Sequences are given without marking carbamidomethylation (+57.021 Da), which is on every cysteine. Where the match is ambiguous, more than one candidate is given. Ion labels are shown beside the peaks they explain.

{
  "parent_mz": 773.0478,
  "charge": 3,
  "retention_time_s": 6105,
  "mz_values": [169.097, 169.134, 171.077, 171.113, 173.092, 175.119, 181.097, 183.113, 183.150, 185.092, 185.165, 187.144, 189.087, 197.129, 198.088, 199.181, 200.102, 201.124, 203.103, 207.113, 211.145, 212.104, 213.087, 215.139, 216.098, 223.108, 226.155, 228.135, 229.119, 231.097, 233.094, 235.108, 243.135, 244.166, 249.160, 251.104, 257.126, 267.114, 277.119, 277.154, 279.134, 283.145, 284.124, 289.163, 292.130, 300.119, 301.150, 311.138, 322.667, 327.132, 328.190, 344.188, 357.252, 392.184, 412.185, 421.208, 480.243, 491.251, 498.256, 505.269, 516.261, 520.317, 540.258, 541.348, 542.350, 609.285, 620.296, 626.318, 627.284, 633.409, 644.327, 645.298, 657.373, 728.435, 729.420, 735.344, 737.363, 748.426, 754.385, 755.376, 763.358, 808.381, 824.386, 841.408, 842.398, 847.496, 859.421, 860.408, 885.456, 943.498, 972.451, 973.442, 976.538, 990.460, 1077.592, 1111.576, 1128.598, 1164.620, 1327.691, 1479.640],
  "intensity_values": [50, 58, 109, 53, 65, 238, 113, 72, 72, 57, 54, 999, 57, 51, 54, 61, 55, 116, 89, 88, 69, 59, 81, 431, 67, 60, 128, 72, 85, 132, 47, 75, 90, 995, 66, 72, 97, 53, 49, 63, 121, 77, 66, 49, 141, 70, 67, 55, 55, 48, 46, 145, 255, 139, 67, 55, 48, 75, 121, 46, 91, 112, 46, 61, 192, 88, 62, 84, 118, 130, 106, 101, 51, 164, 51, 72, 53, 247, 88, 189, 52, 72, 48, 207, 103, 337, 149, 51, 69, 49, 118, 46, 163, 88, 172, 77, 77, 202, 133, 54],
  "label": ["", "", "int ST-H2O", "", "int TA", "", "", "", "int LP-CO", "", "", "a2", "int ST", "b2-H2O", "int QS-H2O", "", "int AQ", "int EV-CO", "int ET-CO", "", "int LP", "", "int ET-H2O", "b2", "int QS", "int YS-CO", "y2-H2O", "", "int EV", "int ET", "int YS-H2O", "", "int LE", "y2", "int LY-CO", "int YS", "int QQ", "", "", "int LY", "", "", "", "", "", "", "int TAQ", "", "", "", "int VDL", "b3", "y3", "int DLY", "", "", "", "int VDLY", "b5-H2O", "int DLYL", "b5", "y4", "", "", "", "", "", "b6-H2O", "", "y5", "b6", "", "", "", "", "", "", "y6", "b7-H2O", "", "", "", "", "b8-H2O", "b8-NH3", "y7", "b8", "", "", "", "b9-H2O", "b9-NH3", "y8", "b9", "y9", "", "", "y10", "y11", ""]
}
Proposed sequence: TLETAQQSMYSTEVDLYLPK (prob. 0.99)
Modified residues: none
Molecular formula: C102H161N23O36S
Calculated mass: 2316.1195 Da
Mass error: +0.9 ppm
Explained intensity: 67%
Bonds covered: 15 of 19
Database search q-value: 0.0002
Measured neutral mass: 2316.122 Da
Stretches of unproven order: T1-L2, T4-A5, Q7-S8, P19-K20

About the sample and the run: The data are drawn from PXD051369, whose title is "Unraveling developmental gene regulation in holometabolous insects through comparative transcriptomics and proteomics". Organism(s): Bombyx mori. The sample: material: whole animal; time: egg, freshly laid (white); stage: egg. Proteins were subjected to digestion with trypsin. Measured on Orbitrap Exploris 480 (HCD).